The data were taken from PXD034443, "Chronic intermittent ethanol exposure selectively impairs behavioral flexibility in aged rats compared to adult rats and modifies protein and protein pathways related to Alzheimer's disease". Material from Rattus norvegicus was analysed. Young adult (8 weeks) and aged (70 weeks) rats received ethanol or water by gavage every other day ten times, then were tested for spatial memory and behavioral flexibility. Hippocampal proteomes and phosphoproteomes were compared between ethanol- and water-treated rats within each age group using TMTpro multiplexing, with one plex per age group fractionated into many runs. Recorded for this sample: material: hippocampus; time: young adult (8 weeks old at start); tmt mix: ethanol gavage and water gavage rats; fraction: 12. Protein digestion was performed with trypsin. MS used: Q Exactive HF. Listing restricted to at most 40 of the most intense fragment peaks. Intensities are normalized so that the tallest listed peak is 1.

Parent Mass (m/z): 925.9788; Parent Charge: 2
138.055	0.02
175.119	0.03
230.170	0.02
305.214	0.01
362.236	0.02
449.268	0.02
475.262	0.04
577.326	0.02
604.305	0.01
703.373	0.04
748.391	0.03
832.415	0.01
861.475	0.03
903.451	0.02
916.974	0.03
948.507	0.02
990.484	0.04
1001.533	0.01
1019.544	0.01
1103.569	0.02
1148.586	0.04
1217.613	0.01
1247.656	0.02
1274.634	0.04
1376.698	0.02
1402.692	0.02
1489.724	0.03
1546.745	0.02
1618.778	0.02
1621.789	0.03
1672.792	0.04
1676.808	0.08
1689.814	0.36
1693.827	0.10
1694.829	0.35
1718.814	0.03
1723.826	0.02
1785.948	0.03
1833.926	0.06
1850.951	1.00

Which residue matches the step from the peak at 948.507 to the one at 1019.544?
A difference of 71.037 is observed; it matches alanine (A), residue mass 71.037.

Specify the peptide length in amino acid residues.
It has 15 residues.

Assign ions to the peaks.
175.119  y1
305.214  tag ion
362.236  b1
449.268  b2
475.262  y4
577.326  b3
604.305  y5
703.373  y6
748.391  b5
832.415  y7
861.475  b6
903.451  y8
916.974  p-H2O++
948.507  b7
990.484  y9
1001.533  b8-H2O
1019.544  b8
1103.569  y10
1148.586  b9
1217.613  y11
1247.656  b10
1274.634  y12
1376.698  b11
1402.692  y13
1489.724  y14
1850.951  p

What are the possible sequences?
(+304.21)-GSQGNLSAEVEQATR - 0.99

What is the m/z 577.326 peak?
The ion b3 gives the peak at m/z 577.326; it corresponds to the first 3 residues (GSQ), charge 1+.

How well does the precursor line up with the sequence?
m/z calculated: 925.9800. Resulting error: -1.3 ppm.